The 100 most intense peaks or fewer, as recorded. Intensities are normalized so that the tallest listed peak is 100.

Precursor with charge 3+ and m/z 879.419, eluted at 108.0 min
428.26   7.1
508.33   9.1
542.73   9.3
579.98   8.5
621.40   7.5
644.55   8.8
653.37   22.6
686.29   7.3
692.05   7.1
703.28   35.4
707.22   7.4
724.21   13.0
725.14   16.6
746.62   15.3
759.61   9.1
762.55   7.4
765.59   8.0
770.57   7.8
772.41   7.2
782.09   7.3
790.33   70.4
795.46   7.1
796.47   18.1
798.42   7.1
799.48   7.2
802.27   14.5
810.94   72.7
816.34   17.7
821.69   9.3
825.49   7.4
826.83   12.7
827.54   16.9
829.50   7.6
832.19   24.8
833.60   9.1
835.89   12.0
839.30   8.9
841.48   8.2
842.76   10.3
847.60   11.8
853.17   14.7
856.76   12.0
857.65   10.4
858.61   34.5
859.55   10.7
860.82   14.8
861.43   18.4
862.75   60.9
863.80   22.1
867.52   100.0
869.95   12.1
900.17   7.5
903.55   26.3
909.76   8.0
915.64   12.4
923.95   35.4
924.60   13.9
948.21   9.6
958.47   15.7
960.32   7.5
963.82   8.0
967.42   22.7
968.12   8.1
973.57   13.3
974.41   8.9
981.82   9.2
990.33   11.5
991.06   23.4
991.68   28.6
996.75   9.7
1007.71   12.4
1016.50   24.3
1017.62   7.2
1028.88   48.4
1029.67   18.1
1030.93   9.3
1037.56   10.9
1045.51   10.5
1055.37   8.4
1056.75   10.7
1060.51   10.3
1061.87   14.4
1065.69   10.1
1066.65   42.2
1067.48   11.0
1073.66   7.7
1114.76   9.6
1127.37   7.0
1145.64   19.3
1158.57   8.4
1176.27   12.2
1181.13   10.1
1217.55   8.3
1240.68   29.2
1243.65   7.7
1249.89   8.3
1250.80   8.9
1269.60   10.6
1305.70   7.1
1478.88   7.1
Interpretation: [Carbamidomethyl]-NNGGGHLNHSLFWELLSPNSEEK, probability 55%; alternatively NNGGGH[Carbamidomethyl]LNHSLFWELLSPNSEEK, probability 10%; alternatively other, probability 35%
Same sequence; the site is what is uncertain.
Marked peaks (first sequence): 579.98 b11²⁺, 653.37 b12²⁺, 686.29 y6-NH3, 703.28 y6, 707.22 b7, 746.62 b13²⁺ or y19³⁺, 772.41 y7-H2O, 790.33 y7, 796.47 y13²⁺, 810.94 b14²⁺, 858.61 b15-H2O²⁺, 867.52 b15²⁺, 903.55 y8, 923.95 b16²⁺, 958.47 b9 or b17-H2O²⁺, 967.42 b17²⁺, 1016.50 y9, 1017.62 y9 iso1, 1045.51 b10, 1145.64 y10, 1158.57 b11, 1176.27 y21²⁺, 1181.13 b21²⁺, 1305.70 b12, 1478.88 y12

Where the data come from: The analysed material came from Staphylococcus aureus subsp. aureus str. Newman. Recorded for this sample: strain: Newman; material: cells; medium: chemically defined medium without methionine; treatment: methionine addition after methionine deprivation; dose: 10 mM methionine; time: 60 min after methionine addition; method: Orbitrap Elite, label-free. Proteolysis: trypsin. Note that fragmentation was by CID. Fragment masses are of low resolution, good to about 0.5 m/z.